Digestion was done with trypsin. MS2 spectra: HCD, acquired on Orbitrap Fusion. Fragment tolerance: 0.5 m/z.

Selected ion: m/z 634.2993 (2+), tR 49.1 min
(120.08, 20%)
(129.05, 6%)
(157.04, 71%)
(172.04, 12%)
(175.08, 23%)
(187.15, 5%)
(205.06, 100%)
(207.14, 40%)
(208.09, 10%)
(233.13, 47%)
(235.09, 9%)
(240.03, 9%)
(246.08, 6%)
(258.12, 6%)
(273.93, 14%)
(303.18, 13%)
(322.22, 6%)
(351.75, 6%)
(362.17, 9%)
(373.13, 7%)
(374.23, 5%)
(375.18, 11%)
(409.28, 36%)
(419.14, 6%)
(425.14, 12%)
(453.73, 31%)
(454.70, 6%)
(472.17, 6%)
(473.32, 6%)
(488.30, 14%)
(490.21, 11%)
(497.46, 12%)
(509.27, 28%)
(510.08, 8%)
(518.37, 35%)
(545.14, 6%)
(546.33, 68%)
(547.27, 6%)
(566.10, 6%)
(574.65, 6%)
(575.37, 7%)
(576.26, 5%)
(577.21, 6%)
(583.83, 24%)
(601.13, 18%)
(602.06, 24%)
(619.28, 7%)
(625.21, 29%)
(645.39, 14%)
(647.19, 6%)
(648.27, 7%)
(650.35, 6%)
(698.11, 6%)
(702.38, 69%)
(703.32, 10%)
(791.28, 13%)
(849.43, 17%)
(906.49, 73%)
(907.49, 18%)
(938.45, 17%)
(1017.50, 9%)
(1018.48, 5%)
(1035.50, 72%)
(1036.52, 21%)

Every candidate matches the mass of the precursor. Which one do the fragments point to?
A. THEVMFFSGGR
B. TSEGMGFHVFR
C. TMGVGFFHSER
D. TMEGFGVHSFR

D - TMEGFGVHSFR. Counting the matched b and y ions gives 7 for A, 6 for B, 7 for C and 19 for D.

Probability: 99%
Labelled peaks: imm(F) = 120.08, y1 = 175.08, a2 = 205.06, b2 = 233.13, y2 = 322.22, y6^2 = 351.75, b3 = 362.17, y3 = 409.28, b4 = 419.14, y8^2 = 453.73, y9-H2O^2 = 509.27, y9^2 = 518.37, y4 = 546.33, y4 M+1 = 547.27, y10^2 = 583.83, p-H2O^2 = 625.21, y5 = 645.39, y6 = 702.38, y6 M+1 = 703.32, y7 = 849.43, y8 = 906.49, y8 M+1 = 907.49, y9-H2O = 1017.50, y9 = 1035.50, y9 M+1 = 1036.52